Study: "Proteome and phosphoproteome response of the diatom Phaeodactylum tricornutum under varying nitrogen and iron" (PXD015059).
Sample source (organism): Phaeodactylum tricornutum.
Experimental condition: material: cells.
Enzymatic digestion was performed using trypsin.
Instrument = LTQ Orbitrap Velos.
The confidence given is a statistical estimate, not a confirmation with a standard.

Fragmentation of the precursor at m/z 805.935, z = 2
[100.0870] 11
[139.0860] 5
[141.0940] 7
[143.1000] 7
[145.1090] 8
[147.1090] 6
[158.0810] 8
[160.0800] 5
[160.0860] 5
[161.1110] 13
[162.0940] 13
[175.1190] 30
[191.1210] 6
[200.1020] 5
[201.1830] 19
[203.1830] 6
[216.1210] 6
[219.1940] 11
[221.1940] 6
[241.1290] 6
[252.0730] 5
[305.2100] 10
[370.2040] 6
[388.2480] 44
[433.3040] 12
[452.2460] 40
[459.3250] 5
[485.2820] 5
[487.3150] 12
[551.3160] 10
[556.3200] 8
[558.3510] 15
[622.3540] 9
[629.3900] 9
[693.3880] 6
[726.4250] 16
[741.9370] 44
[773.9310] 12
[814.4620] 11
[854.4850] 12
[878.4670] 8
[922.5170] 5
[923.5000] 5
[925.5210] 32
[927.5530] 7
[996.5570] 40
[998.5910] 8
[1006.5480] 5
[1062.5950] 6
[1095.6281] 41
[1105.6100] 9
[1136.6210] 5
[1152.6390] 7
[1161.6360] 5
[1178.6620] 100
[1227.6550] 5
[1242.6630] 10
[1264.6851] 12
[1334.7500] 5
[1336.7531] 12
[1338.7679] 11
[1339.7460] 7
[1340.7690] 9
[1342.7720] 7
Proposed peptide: [+304.2054]-M[+15.9949]VAAQGLAQVM[+15.9949]R
ID confidence: very likely, 90%
Mods: an iTRAQ 8-plex tag on the N-terminus, oxidation on M1 and oxidation on M11; Elemental formula: C60[13C]7H119N20[15N]O20S2; Calculated mass: 1609.8587 Da; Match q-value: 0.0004; Protein match: Uncharacterized protein (PHATRDRAFT_12174, B7FXP2)
Annotated peaks: 175.1190 y1, 305.2100 intact tag, 452.2460 b1, 485.2820 y4-CH4SO, 487.3150 b2-CH4SO, 551.3160 b2, 556.3200 y5-CH4SO, 558.3510 b3-CH4SO, 622.3540 b3, 629.3900 b4-CH4SO, 693.3880 b4, 726.4250 y7-CH4SO, 854.4850 y8-CH4SO, 878.4670 b6, 925.5210 y9-CH4SO, 927.5530 b7-CH4SO, 996.5570 y10-CH4SO, 998.5910 b8-CH4SO, 1062.5950 b8, 1095.6281 y11-CH4SO